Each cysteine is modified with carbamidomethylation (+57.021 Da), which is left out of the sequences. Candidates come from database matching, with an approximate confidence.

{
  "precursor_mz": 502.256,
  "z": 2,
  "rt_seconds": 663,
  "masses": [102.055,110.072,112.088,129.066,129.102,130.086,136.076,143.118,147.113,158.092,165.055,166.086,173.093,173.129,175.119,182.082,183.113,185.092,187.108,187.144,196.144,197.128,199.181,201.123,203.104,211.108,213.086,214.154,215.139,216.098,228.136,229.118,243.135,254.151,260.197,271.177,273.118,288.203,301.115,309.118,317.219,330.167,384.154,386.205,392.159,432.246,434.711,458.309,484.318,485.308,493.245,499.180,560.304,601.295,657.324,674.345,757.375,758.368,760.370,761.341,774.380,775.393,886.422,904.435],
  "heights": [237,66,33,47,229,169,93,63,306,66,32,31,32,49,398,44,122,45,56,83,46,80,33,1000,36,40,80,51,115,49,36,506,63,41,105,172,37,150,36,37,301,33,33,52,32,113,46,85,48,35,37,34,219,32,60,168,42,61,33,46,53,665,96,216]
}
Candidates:
#1 VETNGADGIK (99%)
Modifications: none | Chemical formula: C41H70N12O17 | Calculated mass: 1002.4982 Da | Explained intensity: 64% | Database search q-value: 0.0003 | Measured neutral mass: 1002.497 Da | Order taken from the database: G5-A6
Explained peaks: 201.123 -> a2, 775.393 -> y8, 229.118 -> b2, 147.113 -> y1, 317.219 -> y3, 102.055 -> immonium E, 129.102 -> y1-H2O, 560.304 -> y6, 904.435 -> y9, 130.086 -> y1-NH3, 674.345 -> y7, 432.246 -> y4, 260.197 -> y2, 886.422 -> y9-H2O, 758.368 -> y8-NH3, 657.324 -> y7-NH3, 216.098 -> internal-TN, 129.066 -> internal-GA, 757.375 -> y8-H2O, 211.108 -> b2-H2O, 273.118 -> internal-TNG, 493.245 -> precursor-H2O++, 301.115 -> internal-GADG, 330.167 -> b3

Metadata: The sample was digested using trypsin. The fragmentation method was HCD, and the measurements were made on Q Exactive HF.